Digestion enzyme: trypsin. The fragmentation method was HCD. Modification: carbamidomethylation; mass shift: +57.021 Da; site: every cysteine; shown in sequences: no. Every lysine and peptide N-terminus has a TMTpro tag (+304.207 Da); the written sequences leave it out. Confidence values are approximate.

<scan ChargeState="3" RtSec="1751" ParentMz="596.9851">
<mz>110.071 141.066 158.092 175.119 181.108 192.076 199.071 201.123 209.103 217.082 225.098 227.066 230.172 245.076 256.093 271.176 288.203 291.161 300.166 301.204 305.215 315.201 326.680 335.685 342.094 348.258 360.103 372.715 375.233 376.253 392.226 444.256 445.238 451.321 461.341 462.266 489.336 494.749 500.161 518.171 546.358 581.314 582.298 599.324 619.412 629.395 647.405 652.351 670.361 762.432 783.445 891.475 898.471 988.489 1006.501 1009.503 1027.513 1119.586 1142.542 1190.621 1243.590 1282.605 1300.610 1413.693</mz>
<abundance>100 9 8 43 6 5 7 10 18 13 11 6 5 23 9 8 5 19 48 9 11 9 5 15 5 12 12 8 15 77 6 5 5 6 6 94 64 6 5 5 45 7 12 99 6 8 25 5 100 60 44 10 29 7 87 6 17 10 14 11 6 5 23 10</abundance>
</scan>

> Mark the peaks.
110.07: immonium H; 158.09: y1-NH3; 175.12: y1; 181.11: internal AH-CO; 199.07: internal TD-H2O; 201.12: internal SI; 209.10: internal AH; 217.08: internal TD; 225.10: internal HS; 227.07: internal DE-H2O; 245.08: internal DE; 271.18: y2-NH3; 288.20: y2; 291.16: y5-H2O^2; 300.17: y5^2; 305.22: whole tag; 326.68: y6-H2O^2; 335.69: y6^2; 342.09: internal DED-H2O; 348.26: a1; 360.10: internal DED; 375.23: y3; 376.25: b1; 392.23: y7^2; 444.26: y4-H2O; 445.24: y4-NH3; 461.34: a2; 462.27: y4; 489.34: b2; 546.36: b3; 581.31: y5-H2O; 582.30: y5-NH3; 599.32: y5; 619.41: a4; 629.40: b4-H2O; 647.41: b4; 652.35: y6-H2O; 670.36: y6; 762.43: b5; 783.45: y7; 891.48: b6; 898.47: y8; 988.49: b7-H2O; 1006.50: b7; 1009.50: y9-H2O; 1027.51: y9; 1119.59: b8; 1142.54: y10; 1190.62: b9; 1243.59: y11; 1282.61: y12-H2O; 1300.61: y12; 1413.69: y13

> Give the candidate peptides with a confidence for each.
AIGTDEDLAHSSIR
Probability: 0.99

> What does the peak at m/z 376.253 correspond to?
The signal at m/z 376.253 corresponds to b1, namely the first residue (A), charge 1+.

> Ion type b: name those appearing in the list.
b1, b2, b3, b4, b5, b6, b7, b8 and b9.

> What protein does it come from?
Cysteine desulfurase (NFS1, Q9Y697), residues 394 to 407.